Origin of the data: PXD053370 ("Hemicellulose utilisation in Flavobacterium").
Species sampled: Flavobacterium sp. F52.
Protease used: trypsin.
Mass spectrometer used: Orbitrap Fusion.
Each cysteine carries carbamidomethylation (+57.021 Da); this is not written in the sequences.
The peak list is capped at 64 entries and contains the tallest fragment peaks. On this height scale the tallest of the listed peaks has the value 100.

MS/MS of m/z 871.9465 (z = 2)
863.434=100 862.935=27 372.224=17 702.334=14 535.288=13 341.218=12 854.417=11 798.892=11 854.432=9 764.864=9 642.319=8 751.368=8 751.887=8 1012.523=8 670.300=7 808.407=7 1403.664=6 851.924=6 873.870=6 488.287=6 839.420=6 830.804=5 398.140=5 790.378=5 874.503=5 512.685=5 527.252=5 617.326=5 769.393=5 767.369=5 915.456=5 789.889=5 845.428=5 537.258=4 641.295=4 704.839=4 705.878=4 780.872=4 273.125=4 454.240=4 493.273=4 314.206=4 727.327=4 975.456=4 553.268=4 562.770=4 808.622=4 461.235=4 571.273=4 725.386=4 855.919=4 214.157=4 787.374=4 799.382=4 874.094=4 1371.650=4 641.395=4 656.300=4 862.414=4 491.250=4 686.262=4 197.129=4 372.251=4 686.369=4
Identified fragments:
  372.22 y3+ +PQK
  535.29 y4+ +Y
  787.37 y6+ +HD
  915.46 y7+ +K
  1012.52 y8+ +P
  751.37 y12++
  341.22 b3+ +QLV
  488.29 b4+ +F
  617.33 b5+ +E
  1371.65 b11+
  798.89 b13++ +PQ
  789.89 b13-H2O++
  790.38 b13-NH3++
  214.16 a2+
  862.94 p-H2O++
  863.43 p-NH3++
Shortlist: {"QLVFENPKHDYPQK": 0.99}
Modifications: none
Calculated mass: 1741.8788 Da
Explained intensity: 48%
Measured neutral mass: 1741.878 Da
Residues the ladder does not order: Q1-L2, H9-D10, P12-Q13